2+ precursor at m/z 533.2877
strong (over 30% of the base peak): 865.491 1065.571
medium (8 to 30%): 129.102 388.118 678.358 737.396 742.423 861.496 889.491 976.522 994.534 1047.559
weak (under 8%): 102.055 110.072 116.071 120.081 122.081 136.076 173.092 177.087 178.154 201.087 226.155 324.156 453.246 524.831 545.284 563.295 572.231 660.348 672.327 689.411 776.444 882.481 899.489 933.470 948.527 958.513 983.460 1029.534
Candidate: AEKSRGLFSA
Reliability: high
Modifications: none | Theoretical neutral mass: 1064.5615 Da | Mass error: -0.6 ppm | Share of listed intensity explained: 67% | Backbone bonds with an ion: 6 of 9 | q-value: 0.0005 | Source protein: Zinc finger Ran-binding domain-containing protein 2 (ZRANB2, O95218) | Order not fixed by the main ion series: S4-L7
Peak annotations: [(102.055, "immonium E"), (120.081, "immonium F"), (173.092, "a2"), (177.087, "y2"), (201.087, "b2"), (324.156, "y3"), (737.396, "y7"), (742.423, "b7"), (861.496, "a8"), (865.491, "y8"), (889.491, "b8"), (948.527, "a9"), (958.513, "b9-H2O"), (976.522, "b9"), (994.534, "y9"), (1065.571, "p")]

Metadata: Organism of origin: Homo sapiens. Immunopeptidomics of HLA class I peptides from HCT116 colon cancer cells treated with the PRMT5 inhibitor T1-44 or DMSO vehicle. The aim is to find retained-intron-derived peptides presented on MHC class I after PRMT5 inhibition. Sample details: strain: HCT116; material: colon cancer cells. The workflow contained no protease digestion step. Tandem mass spectra were obtained on Orbitrap Fusion Lumos.